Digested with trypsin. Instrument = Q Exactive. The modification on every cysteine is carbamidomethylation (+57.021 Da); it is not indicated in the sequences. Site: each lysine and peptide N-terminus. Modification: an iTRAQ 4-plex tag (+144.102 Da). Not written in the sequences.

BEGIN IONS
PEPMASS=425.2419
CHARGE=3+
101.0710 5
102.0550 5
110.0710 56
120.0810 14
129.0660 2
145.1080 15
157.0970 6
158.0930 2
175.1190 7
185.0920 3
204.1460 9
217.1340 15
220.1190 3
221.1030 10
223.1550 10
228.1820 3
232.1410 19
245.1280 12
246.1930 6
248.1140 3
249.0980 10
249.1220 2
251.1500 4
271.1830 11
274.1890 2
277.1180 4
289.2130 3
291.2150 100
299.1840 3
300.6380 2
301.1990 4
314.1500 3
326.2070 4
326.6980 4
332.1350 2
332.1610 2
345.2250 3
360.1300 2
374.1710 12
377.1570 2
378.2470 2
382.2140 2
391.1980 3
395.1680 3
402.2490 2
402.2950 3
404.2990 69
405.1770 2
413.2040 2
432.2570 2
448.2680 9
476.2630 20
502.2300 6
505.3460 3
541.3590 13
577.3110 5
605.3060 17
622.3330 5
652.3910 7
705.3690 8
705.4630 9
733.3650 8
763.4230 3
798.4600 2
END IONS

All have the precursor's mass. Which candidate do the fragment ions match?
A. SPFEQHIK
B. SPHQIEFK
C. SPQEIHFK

SPFEQHIK, candidate A. Compare the matched b and y ions: 9 for A, 2 for B and 2 for C.

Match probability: 99%
Fragment annotation:
291.2150	y1
404.2990	y2
110.0710	imm H
476.2630	b3
232.1410	b1
605.3060	b4
217.1340	internal-PF-CO
145.1080	whole tag
120.0810	imm F
541.3590	y3
374.1710	internal-PFE
245.1280	internal-PF
271.1830	y3++
223.1550	internal-HI-CO
448.2680	a3
204.1460	a1
733.3650	b5
705.3690	a5
652.3910	y4-NH3
502.2300	internal-PFEQ
102.0550	imm E
101.0710	imm Q
577.3110	a4
301.1990	a2
251.1500	internal-HI
326.6980	y4-NH3++
277.1180	internal-FE
395.1680	internal-EQH
798.4600	y5
274.1890	y1-NH3
405.1770	internal-FEQ
377.1570	internal-EQH-H2O
249.1220	internal-FE-CO